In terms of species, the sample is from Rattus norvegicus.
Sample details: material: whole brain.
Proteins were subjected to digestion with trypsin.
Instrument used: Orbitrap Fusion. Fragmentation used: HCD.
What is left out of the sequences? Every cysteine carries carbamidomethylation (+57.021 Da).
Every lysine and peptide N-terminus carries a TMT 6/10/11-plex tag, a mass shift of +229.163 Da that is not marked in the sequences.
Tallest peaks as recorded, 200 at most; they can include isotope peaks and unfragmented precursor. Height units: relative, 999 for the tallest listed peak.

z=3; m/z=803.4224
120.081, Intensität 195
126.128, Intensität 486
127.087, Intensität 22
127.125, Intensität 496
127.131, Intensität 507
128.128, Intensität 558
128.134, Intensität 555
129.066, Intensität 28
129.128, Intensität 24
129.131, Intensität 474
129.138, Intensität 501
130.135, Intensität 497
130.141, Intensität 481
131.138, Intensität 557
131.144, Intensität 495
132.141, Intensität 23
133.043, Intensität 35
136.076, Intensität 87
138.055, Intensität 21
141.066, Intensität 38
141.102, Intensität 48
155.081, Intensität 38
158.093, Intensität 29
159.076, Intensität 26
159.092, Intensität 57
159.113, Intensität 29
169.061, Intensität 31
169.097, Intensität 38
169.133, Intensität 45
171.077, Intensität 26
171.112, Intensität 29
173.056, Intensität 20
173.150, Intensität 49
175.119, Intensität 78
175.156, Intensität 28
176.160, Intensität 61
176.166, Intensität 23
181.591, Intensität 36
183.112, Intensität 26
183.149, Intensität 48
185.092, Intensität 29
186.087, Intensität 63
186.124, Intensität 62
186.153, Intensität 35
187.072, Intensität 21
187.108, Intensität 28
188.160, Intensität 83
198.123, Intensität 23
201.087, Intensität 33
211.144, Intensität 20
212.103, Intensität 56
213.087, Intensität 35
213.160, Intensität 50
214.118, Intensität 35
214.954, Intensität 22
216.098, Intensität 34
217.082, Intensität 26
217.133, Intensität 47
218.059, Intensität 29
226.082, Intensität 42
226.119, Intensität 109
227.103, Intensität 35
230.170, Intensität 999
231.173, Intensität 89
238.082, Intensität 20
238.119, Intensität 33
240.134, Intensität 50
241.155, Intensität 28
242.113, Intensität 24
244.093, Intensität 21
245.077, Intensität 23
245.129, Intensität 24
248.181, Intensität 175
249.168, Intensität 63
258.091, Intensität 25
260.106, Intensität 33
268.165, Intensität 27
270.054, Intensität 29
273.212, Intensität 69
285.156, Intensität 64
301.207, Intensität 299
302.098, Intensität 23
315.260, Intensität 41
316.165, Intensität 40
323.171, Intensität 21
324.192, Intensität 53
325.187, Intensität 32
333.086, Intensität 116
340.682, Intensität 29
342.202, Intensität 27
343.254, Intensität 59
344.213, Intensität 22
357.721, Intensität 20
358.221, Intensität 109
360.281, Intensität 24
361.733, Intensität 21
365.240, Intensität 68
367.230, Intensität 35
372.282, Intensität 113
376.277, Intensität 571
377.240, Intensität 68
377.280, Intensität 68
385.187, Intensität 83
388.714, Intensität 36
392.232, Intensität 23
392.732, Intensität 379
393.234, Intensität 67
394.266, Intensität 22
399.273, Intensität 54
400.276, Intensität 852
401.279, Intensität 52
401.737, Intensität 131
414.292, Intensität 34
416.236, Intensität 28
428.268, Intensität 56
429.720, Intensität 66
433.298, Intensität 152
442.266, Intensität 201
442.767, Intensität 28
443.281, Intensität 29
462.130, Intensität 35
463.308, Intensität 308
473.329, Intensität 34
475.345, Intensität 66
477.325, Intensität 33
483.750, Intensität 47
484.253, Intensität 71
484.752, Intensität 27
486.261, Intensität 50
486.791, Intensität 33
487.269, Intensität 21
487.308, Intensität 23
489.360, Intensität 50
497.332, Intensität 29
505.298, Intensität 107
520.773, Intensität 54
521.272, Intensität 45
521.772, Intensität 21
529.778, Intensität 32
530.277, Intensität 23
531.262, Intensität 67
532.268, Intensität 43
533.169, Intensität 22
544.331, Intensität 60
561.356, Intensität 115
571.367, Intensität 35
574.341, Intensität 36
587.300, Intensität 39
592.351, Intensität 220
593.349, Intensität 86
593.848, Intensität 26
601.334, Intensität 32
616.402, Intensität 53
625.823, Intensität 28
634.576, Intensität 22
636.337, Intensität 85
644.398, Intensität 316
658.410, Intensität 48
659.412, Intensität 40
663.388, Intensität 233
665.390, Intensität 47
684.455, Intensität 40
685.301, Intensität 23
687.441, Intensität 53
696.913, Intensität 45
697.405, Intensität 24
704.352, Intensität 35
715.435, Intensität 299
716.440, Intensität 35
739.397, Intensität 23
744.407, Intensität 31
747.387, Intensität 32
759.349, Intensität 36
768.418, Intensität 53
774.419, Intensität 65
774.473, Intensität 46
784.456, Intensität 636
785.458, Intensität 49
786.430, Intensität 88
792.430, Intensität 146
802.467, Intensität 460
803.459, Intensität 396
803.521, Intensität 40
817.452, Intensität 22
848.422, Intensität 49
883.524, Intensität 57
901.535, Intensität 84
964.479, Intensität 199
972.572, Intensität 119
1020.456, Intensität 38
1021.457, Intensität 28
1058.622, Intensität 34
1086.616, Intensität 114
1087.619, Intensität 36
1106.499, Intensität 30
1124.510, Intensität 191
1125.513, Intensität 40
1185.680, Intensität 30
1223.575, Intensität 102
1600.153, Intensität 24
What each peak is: 230.170: cleaved tag | 400.276: b2 | 784.456: b6-H2O | 376.277: y1 | 128.128: reporter | 131.138: reporter | 128.134: reporter | 127.131: reporter | 129.138: reporter | 130.135: reporter | 127.125: reporter | 131.144: reporter | 126.128: reporter | 130.141: reporter | 129.131: reporter | 644.398: b4 | 463.308: y2 | 301.207: b1 | 715.435: b5 | 663.388: y4 | 592.351: y3 | 964.479: y7 | 120.081: immonium F | 1124.510: y8 | 792.430: y5 | 972.572: b8 | 333.086: int CGD | 1086.616: b9 | 372.282: a2 | 1223.575: y9 | 231.173: cleaved tag iso1 | 901.535: b7 | 273.212: a1 | 377.280: y1 iso1 | 774.419: y5-H2O | 285.156: int VAN | 186.087: int AN | 186.124: int NV-CO | 883.524: b7-H2O | 687.441: a5 | 616.402: a4 | 401.279: b2 iso1 | 785.458: b6-H2O iso1 | 217.133: int PF-CO | 316.165: int PFA | 1125.513: y8 iso1 | 141.066: int AS-H2O | 169.097: int SV-H2O | 1087.619: b9 iso1 | 574.341: y3-H2O | 462.130: int CGDE | 133.043: immonium C(cam) | 716.440: b5 iso1 | 214.118: int NV | 1058.622: a9 | 260.106: int VC | 201.087: int EA | 1185.680: b10 | 1106.499: y8-H2O | 158.093: int AN-CO | 218.059: int CG | 159.113: int SV-CO | 171.112: int VA | 497.332: b3 | 187.108: int SV | 217.082: int ES | 159.076: int AS | 245.129: int PF | 129.128: reporter | 132.141: reporter iso1 | 245.077: int DE | 302.098: int GDE | 173.056: int GD
Peptide: AVPFASVANVVCGDEAESK
ID confidence: confident
Modifications: only the fixed ones | Chemical formula: C99[13C]8H172N24[15N]2O34S | Calculated mass: 2407.2459 Da | Precursor mass error: -0.2 ppm | Backbone bonds with an ion: 16 of 18 | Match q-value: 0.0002 | Protein: Complement component C1q receptor (Cd93, Q9ET61) | Species: Rattus norvegicus | Neutral mass: 2407.245 Da | Order taken from the database: S6-V7, G13-D14